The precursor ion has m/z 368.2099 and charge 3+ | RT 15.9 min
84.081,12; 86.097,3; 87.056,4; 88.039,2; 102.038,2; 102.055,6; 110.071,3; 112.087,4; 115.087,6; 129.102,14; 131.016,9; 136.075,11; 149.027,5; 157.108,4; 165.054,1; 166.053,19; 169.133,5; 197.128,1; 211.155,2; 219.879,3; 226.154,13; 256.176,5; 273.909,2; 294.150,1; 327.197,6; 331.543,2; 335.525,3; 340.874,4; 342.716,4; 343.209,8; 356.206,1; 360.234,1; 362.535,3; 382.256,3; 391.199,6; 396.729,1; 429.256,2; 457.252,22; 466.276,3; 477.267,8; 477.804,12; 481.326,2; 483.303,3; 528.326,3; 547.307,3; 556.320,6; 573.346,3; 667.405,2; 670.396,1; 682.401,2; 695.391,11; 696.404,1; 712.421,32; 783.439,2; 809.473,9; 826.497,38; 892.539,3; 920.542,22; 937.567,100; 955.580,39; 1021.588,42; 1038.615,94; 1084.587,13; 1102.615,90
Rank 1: RVSNVRPKM(ox)
Assignment confidence: secure
Modifications: oxidation on M9
Explained intensity: 50%
Backbone bonds with an ion: 7 of 8
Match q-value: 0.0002
Protein match: USP6 N-terminal-like protein (USP6NL, Q92738)
Residues: 526-534
Observed mass: 1101.608 Da
Stretches of unproven order: R1-V2
Peak identities:
166.05  y1
294.15  y2
391.20  y3
547.31  y4
256.18  b2
343.21  b3
457.25  b4
556.32  b5
712.42  b6
809.47  b7
937.57  b8
102.06  y1-CH4SO
483.30  y4-CH4SO
695.39  b6-NH3
396.73  b7-NH3²⁺
920.54  b8-NH3
429.26  a4
528.33  a5
362.54  precursor-NH3³⁺
1102.62  precursor
382.26  int(RPK)
481.33  int(VRPK)
84.08  imm K-NH3
87.06  imm N
112.09  imm R-NH3

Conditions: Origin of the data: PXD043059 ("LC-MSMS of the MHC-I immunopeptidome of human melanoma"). The sample was sourced from Homo sapiens. Sample conditions: extract: MHC class I immunoprecipitated peptides. No protease digestion was performed before the peptides were measured. The experiment used orbitrap as its mass spectrometer.